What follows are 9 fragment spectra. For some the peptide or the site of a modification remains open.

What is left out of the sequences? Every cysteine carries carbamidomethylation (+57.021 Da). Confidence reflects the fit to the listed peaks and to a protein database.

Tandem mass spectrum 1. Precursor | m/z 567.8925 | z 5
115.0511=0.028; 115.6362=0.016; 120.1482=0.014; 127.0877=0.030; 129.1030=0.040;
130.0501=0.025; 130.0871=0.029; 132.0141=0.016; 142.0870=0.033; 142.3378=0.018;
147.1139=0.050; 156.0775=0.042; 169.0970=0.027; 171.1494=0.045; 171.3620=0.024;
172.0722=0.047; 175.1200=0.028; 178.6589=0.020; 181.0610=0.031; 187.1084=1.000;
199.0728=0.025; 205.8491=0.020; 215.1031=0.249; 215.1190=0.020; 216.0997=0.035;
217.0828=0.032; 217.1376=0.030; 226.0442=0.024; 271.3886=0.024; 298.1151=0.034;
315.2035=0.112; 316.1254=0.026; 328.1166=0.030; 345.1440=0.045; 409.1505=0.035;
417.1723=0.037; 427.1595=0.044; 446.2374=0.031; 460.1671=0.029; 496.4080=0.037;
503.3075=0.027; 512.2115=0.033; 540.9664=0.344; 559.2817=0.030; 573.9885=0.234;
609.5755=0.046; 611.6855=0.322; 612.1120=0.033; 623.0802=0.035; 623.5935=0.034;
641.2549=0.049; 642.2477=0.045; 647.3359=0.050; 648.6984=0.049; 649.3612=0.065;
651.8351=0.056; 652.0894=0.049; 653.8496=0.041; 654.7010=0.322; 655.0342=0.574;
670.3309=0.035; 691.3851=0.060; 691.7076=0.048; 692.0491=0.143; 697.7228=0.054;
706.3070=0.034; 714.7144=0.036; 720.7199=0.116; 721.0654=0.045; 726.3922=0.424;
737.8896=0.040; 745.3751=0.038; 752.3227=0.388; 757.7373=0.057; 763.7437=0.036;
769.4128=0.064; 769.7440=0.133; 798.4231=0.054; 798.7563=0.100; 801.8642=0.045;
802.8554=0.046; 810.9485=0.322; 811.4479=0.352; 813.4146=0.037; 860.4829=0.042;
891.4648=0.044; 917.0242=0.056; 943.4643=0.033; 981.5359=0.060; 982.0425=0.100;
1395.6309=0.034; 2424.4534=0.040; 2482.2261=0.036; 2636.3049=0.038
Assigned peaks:
147.1139,y1 +K
315.2035,y3 +PA
810.9485,y15++
540.9664,y15+++
860.4829,y16++ +V
573.9885,y16+++
917.0242,y17++ +L
611.6855,y17+++
981.5359,y18++ +E
654.7010,y18+++
726.3922,y20+++ +SQ
769.4128,y21+++ +E
798.4231,y22+++ +S
215.1031,b2 +DV
129.1030,y1-H2O
130.0871,y1-NH3
512.2115,b7-H2O
641.2549,b8-H2O
187.1084,a2
115.0511,internal GG
169.0970,internal PA
172.0722,internal GN
199.0728,internal SE-H2O
216.0997,internal SQ
217.0828,internal SE
345.1440,internal ESQ
655.0342,y18+++ isotope
769.7440,y21+++ isotope
798.7563,y22+++ isotope
811.4479,y15++ isotope
982.0425,y18++ isotope
Rank 1: DVGGGGSESQELVPRPGGNNKEKEVPAK [fairly high]
Mass error: +3.6 ppm
Bond coverage: 10 of 27

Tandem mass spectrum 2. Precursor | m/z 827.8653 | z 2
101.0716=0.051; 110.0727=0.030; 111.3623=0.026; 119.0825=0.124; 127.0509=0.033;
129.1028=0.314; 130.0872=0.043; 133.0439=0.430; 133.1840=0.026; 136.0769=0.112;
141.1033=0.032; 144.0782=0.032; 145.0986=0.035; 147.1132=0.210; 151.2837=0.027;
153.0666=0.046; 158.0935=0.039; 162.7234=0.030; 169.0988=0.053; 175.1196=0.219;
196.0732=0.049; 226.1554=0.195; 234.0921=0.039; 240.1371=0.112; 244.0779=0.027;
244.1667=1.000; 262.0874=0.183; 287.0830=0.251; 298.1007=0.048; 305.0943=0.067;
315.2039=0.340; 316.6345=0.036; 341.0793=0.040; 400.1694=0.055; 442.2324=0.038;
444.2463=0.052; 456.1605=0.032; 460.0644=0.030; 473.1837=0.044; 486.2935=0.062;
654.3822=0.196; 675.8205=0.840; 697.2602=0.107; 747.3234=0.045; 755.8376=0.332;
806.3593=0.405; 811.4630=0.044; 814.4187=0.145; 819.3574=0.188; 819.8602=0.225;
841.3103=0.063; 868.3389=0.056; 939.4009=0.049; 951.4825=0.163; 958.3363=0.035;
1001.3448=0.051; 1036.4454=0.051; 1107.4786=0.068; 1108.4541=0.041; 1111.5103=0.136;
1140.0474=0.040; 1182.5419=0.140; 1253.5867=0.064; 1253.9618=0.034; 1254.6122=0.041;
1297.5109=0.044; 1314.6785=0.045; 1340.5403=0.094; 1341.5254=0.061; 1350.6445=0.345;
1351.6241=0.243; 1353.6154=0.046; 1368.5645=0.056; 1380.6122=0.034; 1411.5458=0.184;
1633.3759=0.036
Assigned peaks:
147.1132,y1 +K
244.1667,y2 +P
315.2039,y3 +A
444.2463,y4 +E
654.3822,y6 +PL
814.4187,y7 +C
951.4825,y8 +H
1111.5103,y9 +C
1182.5419,y10 +A
1253.5867,y11 +A
1350.6445,y12 +P
675.8205,y12++
755.8376,y13++ +C
305.0943,b2 +[Carbamyl]-TC
473.1837,b4 +PA
841.3103,b7 +ACH
1001.3448,b8 +C
1340.5403,b11 +PLE
1411.5458,b12 +A
129.1028,y1-H2O
130.0872,y1-NH3
226.1554,y2-H2O
747.3234,y13-NH3++
287.0830,b2-H2O
819.3574,precursor-NH3++
141.1033,internal PA-CO
169.0988,internal PA
240.1371,internal PAA
298.1007,internal CH
400.1694,internal CPAA
697.2602,internal PAACHC
110.0727,H immonium
133.0439,C(cam) immonium
819.8602,precursor-NH3++ isotope
Rank 1: [Carbamyl]-TCPAACHCPLEAPK [high]
Mass error: +6.0 ppm
Bond coverage: 12 of 13

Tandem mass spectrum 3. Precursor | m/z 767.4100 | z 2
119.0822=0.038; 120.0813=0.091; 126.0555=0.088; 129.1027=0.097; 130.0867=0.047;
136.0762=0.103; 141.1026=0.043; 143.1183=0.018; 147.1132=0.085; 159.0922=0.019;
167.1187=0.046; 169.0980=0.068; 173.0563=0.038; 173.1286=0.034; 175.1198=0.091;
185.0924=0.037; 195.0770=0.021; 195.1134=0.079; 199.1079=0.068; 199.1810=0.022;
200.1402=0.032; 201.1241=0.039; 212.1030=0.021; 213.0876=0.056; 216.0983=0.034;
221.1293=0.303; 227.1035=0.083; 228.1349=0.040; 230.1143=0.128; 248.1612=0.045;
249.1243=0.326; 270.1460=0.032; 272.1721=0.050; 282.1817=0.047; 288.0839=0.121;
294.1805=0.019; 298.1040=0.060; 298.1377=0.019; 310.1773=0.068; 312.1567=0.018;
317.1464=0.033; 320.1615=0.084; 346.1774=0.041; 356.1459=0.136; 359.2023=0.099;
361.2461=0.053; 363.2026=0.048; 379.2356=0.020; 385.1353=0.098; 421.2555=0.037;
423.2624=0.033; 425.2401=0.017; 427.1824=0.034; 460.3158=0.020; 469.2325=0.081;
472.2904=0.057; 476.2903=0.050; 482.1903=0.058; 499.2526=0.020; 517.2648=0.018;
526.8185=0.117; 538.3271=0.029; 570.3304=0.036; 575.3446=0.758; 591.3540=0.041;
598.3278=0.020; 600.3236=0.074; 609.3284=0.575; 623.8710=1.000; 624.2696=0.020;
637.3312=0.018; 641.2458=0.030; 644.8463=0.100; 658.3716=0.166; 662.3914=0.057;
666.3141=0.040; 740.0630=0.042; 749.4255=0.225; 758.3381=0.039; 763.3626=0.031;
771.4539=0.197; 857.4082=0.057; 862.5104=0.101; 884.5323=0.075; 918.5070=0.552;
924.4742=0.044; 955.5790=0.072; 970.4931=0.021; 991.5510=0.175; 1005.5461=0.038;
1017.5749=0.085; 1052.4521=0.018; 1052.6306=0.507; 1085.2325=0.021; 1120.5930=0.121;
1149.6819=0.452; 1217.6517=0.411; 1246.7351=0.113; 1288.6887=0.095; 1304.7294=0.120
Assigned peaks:
175.1198,y1 +R
272.1721,y2 +P
359.2023,y3 +S
472.2904,y4 +L
658.3716,y5 +W
771.4539,y6 +L
884.5323,y7 +I
955.5790,y8 +A
1052.6306,y9 +P
526.8185,y9++
1149.6819,y10 +P
575.3446,y10++
1246.7351,y11 +P
623.8710,y11++
173.0563,b2 +DG
288.0839,b3 +D
385.1353,b4 +P
482.1903,b5 +P
763.3626,b8 +PAI
282.1817,internal PAI
363.2026,internal PPPA
379.2356,internal PPAI
476.2903,internal PPPAI
159.0922,W immonium
Rank 1: DGDPPPAILWLSPR [high]
Mass error: +4.4 ppm
Bond coverage: 12 of 13

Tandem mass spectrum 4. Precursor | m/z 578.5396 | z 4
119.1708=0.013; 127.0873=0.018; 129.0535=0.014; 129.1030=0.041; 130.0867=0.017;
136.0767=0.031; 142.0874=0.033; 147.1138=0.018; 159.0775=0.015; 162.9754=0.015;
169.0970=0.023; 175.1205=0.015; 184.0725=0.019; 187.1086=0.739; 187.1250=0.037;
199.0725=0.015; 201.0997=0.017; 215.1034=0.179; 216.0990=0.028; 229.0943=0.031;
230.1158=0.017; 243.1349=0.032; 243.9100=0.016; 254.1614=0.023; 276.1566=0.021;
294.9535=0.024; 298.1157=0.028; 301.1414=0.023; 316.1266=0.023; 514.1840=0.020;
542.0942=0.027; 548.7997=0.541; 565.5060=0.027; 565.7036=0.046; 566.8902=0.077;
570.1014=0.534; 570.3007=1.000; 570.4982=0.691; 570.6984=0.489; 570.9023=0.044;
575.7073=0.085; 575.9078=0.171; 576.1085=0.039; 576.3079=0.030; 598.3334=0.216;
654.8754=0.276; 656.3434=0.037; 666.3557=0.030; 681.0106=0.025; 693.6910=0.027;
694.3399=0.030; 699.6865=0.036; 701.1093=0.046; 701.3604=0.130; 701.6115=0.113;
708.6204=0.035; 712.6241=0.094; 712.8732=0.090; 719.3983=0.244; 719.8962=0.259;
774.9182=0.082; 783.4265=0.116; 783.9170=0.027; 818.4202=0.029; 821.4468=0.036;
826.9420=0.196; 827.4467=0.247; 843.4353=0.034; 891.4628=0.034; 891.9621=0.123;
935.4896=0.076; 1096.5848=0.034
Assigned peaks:
147.1138,y1 +K
276.1566,y2 +E
843.4353,y8
1096.5848,y10 +PR
548.7997,y10++
598.3334,y11++ +V
654.8754,y12++ +L
719.3983,y13++ +E
783.4265,y14++ +Q
826.9420,y15++ +S
891.4628,y16++ +E
699.6865,y21+++
215.1034,b2 +DV
129.1030,y1-H2O
130.0867,y1-NH3
774.9182,y14-NH3++
187.1086,a2
229.0943,internal GGN
719.8962,y13++ isotope
827.4467,y15++ isotope
Rank 1: DVGGGGSESQELVPRPGGNNKEK [high]
Mass error: +4.0 ppm
Bond coverage: 11 of 22

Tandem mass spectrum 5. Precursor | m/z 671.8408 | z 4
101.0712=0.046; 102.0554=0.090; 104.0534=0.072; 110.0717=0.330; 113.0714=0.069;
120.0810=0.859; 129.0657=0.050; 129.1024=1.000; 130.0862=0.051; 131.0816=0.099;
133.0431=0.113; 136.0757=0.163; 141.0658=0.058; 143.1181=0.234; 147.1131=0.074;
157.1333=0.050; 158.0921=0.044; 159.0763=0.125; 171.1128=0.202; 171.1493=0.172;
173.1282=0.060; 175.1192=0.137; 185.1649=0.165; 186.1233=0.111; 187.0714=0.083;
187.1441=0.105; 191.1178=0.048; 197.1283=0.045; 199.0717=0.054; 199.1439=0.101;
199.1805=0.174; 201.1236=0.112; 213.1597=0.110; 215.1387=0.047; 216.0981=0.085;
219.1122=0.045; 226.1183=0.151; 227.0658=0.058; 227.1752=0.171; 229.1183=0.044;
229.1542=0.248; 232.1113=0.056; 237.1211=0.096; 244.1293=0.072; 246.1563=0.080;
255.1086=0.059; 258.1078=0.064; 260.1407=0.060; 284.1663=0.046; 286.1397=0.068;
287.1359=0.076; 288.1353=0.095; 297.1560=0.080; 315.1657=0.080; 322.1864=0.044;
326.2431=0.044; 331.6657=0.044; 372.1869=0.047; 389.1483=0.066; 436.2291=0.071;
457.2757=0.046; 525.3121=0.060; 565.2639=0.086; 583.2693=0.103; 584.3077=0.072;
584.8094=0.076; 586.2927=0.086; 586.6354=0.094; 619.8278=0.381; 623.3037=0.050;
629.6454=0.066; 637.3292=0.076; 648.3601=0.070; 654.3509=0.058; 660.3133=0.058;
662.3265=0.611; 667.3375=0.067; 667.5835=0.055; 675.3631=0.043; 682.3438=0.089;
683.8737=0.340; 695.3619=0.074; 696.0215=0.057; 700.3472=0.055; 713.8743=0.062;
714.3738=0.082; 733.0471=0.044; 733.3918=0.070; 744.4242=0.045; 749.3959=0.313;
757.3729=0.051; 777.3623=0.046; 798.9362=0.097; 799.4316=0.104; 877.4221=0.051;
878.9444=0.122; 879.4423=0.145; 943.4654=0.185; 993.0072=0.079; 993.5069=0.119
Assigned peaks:
246.1563,y2 +RA
637.3292,y5 +VYE
619.8278,y11++
683.8737,y12++ +K
749.3959,y13++ +M
798.9362,y14++ +V
878.9444,y15++ +C
586.2927,y15+++
943.4654,y16++ +E
993.0072,y17++ +V
662.3265,y17+++
695.3619,y18+++ +V
733.0471,y19+++ +L
700.3472,b6
799.4316,b7 +V
675.3631,y12-NH3++
227.0658,b2-H2O
583.2693,b5-H2O
682.3438,b6-H2O
102.0554,a1
667.3375,precursor-H2O++++
667.5835,precursor-NH3++++
389.1483,internal VEC
104.0534,M immonium
133.0431,C(cam) immonium
136.0757,Y immonium
879.4423,y15++ isotope
993.5069,y17++ isotope
Rank 1: EDDKLVVECVMKGVTSTRVYERA [high]
Mass error: +1.2 ppm
Bond coverage: 11 of 22

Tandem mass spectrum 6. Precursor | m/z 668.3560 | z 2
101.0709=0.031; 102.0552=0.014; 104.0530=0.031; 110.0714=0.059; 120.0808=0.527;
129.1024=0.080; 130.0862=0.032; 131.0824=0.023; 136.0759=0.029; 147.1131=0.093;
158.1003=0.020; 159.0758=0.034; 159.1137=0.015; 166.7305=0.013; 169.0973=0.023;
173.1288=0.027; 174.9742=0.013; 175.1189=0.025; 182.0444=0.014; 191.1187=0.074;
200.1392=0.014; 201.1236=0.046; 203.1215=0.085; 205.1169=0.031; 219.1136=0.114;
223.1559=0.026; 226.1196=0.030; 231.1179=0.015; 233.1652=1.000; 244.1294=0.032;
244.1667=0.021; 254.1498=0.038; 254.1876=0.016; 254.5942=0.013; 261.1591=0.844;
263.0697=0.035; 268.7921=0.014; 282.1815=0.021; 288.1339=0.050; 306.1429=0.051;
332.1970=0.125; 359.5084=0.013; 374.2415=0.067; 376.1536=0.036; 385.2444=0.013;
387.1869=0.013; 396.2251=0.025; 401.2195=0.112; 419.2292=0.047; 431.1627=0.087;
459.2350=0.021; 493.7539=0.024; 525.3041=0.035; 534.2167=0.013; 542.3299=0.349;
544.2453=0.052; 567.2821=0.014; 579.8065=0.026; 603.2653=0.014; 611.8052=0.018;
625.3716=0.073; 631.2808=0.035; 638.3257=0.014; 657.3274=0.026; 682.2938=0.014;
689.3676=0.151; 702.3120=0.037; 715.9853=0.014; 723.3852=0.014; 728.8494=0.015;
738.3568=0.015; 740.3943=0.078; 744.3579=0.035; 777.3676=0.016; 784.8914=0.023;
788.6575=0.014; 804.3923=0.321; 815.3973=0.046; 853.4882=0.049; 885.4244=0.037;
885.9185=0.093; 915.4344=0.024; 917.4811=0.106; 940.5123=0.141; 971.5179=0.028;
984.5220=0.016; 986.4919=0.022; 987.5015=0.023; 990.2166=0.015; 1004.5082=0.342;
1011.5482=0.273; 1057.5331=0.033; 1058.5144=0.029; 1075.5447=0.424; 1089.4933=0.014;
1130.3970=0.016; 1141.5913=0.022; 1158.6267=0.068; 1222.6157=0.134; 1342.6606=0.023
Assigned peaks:
147.1131,y1 +K
374.2415,y3 +IN
542.3299,y5 +PA
689.3676,y6 +M[Oxidation]
804.3923,y7 +D
917.4811,y8 +I
459.2350,y8++
1004.5082,y9 +S
1222.6157,y11 +FA
611.8052,y11++
261.1591,b2 +IF
332.1970,b3 +A
419.2292,b4 +S
1075.5447,b10
129.1024,y1-H2O
130.0862,y1-NH3
244.1294,y2-NH3
525.3041,y5-NH3
625.3716,y6-CH4SO
740.3943,y7-CH4SO
940.5123,y9-CH4SO
986.4919,y9-H2O
493.7539,y9-H2O++
1011.5482,y10-CH4SO
1058.5144,y10-NH3
401.2195,b4-H2O
1057.5331,b10-H2O
233.1652,a2
131.0824,internal AS-CO
159.0758,internal AS
169.0973,internal PA
173.1288,internal SI-CO
191.1187,internal FA-CO
201.1236,internal SI
219.1136,internal FA
263.0697,internal DM[Oxidation]
282.1815,internal PAI
288.1339,internal FAS-H2O
306.1429,internal FAS
376.1536,internal IDM[Oxidation]
387.1869,internal ASID
396.2251,internal PAIN
431.1627,internal DM[Oxidation]PA
104.0530,M immonium
120.0808,F immonium
987.5015,y9-H2O isotope
Rank 1: IFASIDM[Oxidation]PAINK [high]
Mass error: +5.3 ppm
Bond coverage: 10 of 11

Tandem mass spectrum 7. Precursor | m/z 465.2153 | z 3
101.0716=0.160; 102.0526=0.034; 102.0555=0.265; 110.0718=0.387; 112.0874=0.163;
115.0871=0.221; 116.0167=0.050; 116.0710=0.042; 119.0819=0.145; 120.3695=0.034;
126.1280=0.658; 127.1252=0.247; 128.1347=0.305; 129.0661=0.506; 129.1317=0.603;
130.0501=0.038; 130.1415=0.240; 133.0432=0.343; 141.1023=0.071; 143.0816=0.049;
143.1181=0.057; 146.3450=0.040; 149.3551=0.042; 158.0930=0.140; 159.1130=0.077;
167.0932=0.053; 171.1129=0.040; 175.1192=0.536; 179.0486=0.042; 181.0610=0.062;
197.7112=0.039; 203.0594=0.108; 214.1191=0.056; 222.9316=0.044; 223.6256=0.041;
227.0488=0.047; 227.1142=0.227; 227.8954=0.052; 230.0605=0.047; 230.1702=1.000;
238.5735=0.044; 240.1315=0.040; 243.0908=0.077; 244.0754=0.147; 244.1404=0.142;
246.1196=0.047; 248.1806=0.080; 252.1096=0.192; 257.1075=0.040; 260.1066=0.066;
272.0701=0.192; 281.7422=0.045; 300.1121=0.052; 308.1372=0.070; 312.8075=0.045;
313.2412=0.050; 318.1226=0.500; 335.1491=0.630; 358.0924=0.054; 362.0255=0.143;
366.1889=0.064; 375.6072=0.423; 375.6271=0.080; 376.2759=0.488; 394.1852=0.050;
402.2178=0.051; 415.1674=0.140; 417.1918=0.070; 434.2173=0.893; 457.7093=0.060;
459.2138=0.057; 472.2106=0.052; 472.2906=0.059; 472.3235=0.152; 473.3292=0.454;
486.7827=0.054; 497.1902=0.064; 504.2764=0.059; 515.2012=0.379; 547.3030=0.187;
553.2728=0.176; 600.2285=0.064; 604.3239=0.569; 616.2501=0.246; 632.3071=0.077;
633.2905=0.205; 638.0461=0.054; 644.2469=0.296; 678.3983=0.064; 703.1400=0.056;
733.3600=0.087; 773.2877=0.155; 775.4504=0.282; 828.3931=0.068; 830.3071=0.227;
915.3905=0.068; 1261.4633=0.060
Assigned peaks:
175.1192,y1 +R
335.1491,y2 +C
434.2173,y3 +V
547.3030,y4 +L
604.3239,y5 +G
733.3600,y6 +E
553.2728,y9++ +SRE
633.2905,y10++ +C
158.0930,y1-NH3
318.1226,y2-NH3
417.1918,y3-NH3
272.0701,b2-NH3
515.2012,b4-NH3
644.2469,b5-NH3
773.2877,b6-NH3
830.3071,b7-NH3
415.1674,b7-H2O++
101.0716,a1
459.2138,precursor-H2O+++
102.0555,E immonium
112.0874,R-NH3 immonium
133.0432,C(cam) immonium
Rank 1: QCSREEGLVCR [high]
Mass error: +0.2 ppm
Bond coverage: 8 of 10

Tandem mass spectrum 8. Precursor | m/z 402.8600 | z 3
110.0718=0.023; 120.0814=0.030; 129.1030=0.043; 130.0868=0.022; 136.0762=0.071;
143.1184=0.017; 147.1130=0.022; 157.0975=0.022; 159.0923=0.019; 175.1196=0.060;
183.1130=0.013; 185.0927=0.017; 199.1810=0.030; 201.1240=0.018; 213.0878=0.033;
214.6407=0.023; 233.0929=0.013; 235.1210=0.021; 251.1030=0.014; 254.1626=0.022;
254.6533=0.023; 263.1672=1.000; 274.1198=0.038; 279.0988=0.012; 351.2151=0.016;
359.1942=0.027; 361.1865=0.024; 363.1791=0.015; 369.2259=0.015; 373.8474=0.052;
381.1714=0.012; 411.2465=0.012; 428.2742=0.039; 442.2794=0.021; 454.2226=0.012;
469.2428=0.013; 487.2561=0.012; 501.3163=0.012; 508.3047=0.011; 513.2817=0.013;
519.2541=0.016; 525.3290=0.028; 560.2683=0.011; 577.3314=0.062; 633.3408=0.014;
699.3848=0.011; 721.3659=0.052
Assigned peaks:
147.1130,y1 +K
359.1942,y3 +PN[Deamidated]
487.2561,y4 +Q
721.3659,y6 +PH
361.1865,y6++
454.2226,y7++ +W
560.2683,y9++ +PD
373.8474,y9+++
185.0927,b2 +SP
129.1030,y1-H2O
130.0868,y1-NH3
469.2428,y4-H2O
157.0975,a2
110.0718,H immonium
159.0923,W immonium
Rank 1: SPDWPHQPN[Deamidated]K [fairly high]
Mass error: +9.6 ppm
Bond coverage: 7 of 9

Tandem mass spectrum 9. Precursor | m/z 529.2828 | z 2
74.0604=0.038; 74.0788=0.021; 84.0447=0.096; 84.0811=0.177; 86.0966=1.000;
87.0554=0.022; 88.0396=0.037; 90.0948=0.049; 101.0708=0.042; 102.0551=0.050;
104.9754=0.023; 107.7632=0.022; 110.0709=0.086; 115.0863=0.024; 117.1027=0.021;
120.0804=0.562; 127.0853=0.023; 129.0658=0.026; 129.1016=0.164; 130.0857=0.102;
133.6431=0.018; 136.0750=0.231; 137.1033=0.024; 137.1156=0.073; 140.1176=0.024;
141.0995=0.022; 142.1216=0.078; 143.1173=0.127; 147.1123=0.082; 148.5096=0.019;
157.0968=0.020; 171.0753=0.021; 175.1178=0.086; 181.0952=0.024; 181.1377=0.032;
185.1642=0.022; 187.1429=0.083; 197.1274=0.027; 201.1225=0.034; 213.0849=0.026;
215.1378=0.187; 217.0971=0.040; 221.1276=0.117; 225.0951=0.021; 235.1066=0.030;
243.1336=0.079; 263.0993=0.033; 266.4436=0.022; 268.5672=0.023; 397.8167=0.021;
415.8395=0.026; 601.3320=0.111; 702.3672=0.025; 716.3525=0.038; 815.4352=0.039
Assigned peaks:
147.1123,y1 +K
129.1016,y1-H2O
130.0857,y1-NH3
84.0447,E-H2O immonium
84.0811,K-NH3 immonium
86.0966,L/I immonium
87.0554,N immonium
88.0396,D immonium
102.0551,E immonium
Rank 1: [Acetyl]-AEVDANRLK [low] / QAERGARGGR [very low]

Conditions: Species sampled: Homo sapiens. Tandem mass spectra were obtained by HCD.